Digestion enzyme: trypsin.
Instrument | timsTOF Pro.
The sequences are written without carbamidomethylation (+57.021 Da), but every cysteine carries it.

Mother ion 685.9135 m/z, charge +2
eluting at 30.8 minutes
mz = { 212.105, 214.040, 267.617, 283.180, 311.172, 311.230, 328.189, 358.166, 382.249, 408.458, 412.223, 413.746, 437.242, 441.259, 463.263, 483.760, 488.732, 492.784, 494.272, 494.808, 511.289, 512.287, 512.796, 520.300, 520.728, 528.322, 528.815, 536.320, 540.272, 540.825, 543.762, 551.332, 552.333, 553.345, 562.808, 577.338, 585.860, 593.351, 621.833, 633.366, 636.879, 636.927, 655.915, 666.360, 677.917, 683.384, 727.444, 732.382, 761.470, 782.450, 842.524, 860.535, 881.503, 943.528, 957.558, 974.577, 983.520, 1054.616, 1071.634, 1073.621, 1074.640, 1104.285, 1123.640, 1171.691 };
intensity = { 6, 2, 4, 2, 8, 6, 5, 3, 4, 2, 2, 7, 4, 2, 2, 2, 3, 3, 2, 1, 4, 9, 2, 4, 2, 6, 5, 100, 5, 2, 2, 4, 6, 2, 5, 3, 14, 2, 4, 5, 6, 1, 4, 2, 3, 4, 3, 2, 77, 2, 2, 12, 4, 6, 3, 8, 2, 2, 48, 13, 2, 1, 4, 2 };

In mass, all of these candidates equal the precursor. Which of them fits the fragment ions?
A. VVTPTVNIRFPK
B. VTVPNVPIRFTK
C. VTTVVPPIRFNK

B; VTVPNVPIRFTK.

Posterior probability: 99%
Peak assignments: 551.33 is y4; 761.47 is y6 +PI; 860.54 is y7 +V; 974.58 is y8 +N; 1071.63 is y9 +P; 536.32 is y9++; 585.86 is y10++ +V; 511.29 is b5; 842.52 is y7-H2O; 957.56 is y8-NH3; 1054.62 is y9-NH3; 577.34 is y10-NH3++; 212.11 is PN internal; 311.17 is VPN internal; 412.22 is TVPN internal